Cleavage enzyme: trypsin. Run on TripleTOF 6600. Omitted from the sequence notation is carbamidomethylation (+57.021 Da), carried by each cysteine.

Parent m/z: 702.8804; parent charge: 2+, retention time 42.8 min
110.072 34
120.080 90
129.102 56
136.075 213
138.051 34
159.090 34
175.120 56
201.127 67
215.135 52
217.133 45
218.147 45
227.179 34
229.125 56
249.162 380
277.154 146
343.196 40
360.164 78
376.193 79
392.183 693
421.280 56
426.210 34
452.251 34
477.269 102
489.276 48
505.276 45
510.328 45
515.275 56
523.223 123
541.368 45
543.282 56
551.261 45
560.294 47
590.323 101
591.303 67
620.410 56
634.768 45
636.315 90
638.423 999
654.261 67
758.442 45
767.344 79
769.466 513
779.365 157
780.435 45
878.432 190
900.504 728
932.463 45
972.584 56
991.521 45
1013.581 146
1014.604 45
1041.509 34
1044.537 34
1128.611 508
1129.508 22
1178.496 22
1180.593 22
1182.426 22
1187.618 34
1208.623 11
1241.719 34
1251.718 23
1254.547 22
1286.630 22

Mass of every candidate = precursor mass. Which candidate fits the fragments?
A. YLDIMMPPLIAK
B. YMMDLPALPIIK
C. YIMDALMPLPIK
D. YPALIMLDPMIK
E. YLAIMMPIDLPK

It's A: YLDIMMPPLIAK.

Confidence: high, 90%
Fragment matches:
| m/z | ion |
|---|---|
| 129.102 | y1-H2O |
| 136.075 | imm Y |
| 201.127 | y2-NH3 |
| 218.147 | y2 |
| 249.162 | a2 |
| 277.154 | b2 |
| 392.183 | b3 |
| 421.280 | int PPLI |
| 541.368 | y5 |
| 636.315 | b5 |
| 638.423 | y6 |
| 767.344 | b6 |
| 769.466 | y7 |
| 900.504 | y8 |
| 1013.581 | y9 |
| 1128.611 | y10 |
| 1187.618 | b10 |
| 1241.719 | y11 |